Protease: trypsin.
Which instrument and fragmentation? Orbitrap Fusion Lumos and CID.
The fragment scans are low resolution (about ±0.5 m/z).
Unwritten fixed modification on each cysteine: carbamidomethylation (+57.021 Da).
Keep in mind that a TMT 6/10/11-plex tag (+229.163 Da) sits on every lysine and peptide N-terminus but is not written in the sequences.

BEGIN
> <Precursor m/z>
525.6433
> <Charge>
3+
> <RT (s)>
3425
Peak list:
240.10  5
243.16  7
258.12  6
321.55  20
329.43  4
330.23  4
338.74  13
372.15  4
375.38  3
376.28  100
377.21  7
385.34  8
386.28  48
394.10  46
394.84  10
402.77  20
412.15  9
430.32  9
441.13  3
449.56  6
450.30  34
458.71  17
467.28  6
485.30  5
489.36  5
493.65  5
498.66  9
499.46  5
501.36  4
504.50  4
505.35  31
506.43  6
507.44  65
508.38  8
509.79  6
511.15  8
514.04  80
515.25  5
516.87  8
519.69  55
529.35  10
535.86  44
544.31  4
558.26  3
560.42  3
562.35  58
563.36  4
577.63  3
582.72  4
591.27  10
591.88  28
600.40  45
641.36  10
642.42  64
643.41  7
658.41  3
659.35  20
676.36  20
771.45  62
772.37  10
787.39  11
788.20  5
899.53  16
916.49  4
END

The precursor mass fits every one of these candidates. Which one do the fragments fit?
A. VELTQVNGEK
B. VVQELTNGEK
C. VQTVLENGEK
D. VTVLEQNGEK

D; VTVLEQNGEK. Matches (b and y ions) = 8 for A, 8 for B, 10 for C and 13 for D.

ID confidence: very strong
Peaks accounted for:
| m/z | ion |
|---|---|
| 376.28 | y1+ |
| 505.35 | y2+ |
| 562.35 | y3+ |
| 676.36 | y4+ |
| 338.74 | y4++ |
| 402.77 | y5++ |
| 467.28 | y6++ |
| 430.32 | b2+ |
| 529.35 | b3+ |
| 642.42 | b4+ |
| 771.45 | b5+ |
| 386.28 | b5++ |
| 899.53 | b6+ |
| 450.30 | b6++ |
| 507.44 | b7++ |
| 535.86 | b8++ |
| 600.40 | b9++ |
| 544.31 | y3-H2O+ |
| 658.41 | y4-H2O+ |
| 659.35 | y4-NH3+ |
| 787.39 | y5-NH3+ |
| 916.49 | y6-NH3+ |
| 591.27 | b9-H2O++ |
| 501.36 | a3+ |
| 458.71 | y6-NH3++ or y6-H2O++ |
| 519.69 | p-H2O+++ |
| 506.43 | y2+ isotope |
| 563.36 | y3+ isotope |
| 643.41 | b4+ isotope |
| 772.37 | b5+ isotope |
| 788.20 | y5-NH3+ isotope |